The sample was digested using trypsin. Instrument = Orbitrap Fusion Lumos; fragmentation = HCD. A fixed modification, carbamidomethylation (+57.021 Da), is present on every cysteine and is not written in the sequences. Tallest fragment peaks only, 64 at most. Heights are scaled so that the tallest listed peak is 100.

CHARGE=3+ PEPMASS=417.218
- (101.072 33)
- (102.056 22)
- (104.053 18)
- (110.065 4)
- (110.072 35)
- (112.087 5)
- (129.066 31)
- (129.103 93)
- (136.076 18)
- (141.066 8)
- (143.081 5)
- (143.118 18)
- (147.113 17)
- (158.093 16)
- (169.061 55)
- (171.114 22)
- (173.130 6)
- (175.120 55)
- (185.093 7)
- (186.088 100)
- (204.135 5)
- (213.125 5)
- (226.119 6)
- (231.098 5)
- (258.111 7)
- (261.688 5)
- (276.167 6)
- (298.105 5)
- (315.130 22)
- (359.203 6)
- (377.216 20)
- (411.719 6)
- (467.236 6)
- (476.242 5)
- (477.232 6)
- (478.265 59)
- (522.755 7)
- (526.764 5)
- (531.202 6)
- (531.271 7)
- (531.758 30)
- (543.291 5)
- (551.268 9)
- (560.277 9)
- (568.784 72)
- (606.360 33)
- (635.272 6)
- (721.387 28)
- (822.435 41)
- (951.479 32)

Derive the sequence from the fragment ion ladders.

The 3+ precursor at m/z 417.218 corresponds to a neutral mass of 1248.632 Da.

y-ion series, C-terminus onward, starting at 19.018 (water plus a proton):
y1 175.120: +156.102 = R
y2 276.167: +101.047 = T
y3 377.216: +101.049 = T
y4 478.265: +101.049 = T
y5 606.360: +128.095 = K
y6 721.387: +115.027 = D
y7 822.435: +101.048 = T
y8 951.479: +129.044 = E
Last y ion to MH+: 298.16 = residues not identified by this step

What the steps support is [298.16]ETDKTTTR; they leave the rest open.

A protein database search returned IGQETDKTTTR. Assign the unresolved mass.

298.16 Da is IGQ, whose residues add up to 298.164.
Calculated mass 1248.631 Da; observed 1248.632 Da.

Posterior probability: 0.99
Fragment assignments:
imm. Q 101.072
imm. E 102.056
imm. R-NH3 112.087
a2+ 143.118
y1-NH3+ 158.093
b2+ 171.114
y1+ 175.120
int GQ 186.088
int ET 231.098
int QE 258.111
y2+ 276.167
int GQE 315.130
y3-H2O+ 359.203
y3+ 377.216
y7++ 411.719
y8-H2O++ 467.236
y8++ 476.242
y4+ 478.265
y9-H2O++ 531.271
y9-NH3++ 531.758
y10++ 568.784
y5+ 606.360
y6+ 721.387
y7+ 822.435
y8+ 951.479